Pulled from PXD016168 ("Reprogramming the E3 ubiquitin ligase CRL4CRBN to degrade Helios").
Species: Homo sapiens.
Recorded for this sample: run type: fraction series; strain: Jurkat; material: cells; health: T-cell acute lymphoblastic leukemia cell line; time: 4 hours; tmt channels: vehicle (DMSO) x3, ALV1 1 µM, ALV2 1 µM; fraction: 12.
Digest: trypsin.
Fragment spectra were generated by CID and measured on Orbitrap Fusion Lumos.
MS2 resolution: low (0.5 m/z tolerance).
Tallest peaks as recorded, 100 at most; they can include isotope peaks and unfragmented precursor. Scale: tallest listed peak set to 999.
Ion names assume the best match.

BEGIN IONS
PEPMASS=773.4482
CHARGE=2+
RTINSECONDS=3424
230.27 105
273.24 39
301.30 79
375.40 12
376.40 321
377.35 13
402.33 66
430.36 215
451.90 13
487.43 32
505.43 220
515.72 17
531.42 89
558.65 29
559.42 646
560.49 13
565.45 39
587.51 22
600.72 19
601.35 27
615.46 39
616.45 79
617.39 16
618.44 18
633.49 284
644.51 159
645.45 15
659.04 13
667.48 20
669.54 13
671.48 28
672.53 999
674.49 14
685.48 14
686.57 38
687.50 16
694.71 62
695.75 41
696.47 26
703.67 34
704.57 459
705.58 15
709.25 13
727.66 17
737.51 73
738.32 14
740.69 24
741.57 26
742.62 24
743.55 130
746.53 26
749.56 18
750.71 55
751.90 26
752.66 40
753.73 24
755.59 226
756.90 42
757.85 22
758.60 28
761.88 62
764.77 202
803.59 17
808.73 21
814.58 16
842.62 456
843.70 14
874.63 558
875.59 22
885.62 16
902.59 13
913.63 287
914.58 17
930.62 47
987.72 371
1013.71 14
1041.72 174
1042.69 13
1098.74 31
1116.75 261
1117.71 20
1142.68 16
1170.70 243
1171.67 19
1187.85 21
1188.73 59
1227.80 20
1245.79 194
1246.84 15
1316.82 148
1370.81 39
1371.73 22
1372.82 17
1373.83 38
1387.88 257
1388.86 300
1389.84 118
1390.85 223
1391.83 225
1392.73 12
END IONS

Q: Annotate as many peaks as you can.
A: 376.40 (y1), 505.43 (y2), 633.49 (y3), 704.57 (y4), 874.63 (y6), 987.72 (y7), 1116.75 (y8), 1245.79 (y9), 301.30 (b1), 430.36 (b2), 559.42 (b3), 672.53 (b4), 842.62 (b6), 913.63 (b7), 1041.72 (b8), 1170.70 (b9), 487.43 (y2-H2O), 615.46 (y3-H2O), 616.45 (y3-NH3), 686.57 (y4-H2O), 758.60 (y5-NH3), 1098.74 (y8-H2O), 273.24 (a1), 402.33 (a2), 531.42 (a3), 644.51 (a4), 743.55 (a5), 764.77 (prec-H2O++), 377.35 (y1 isotope), 560.49 (b3 isotope), 617.39 (y3-NH3 isotope), 705.58 (y4 isotope), 843.70 (b6 isotope), 875.59 (y6 isotope), 914.58 (b7 isotope), 1042.69 (b8 isotope), 1117.71 (y8 isotope), 1171.67 (b9 isotope), 1246.84 (y9 isotope)

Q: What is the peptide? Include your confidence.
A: [TMT6plex]-AEEIVAAQEK[TMT6plex], fairly high, 95%

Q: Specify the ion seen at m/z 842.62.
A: The peak at m/z 842.62 comes from b6, that is, the first 6 residues (AEEIVA), charge 1+.

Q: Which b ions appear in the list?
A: b1, b2, b3, b4, b6, b7, b8 and b9.

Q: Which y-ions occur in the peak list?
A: y1, y2, y3, y4, y6, y7, y8 and y9.

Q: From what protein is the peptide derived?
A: Transformation/transcription domain-associated protein (TRRAP, Q9Y4A5), residues 1227 to 1236.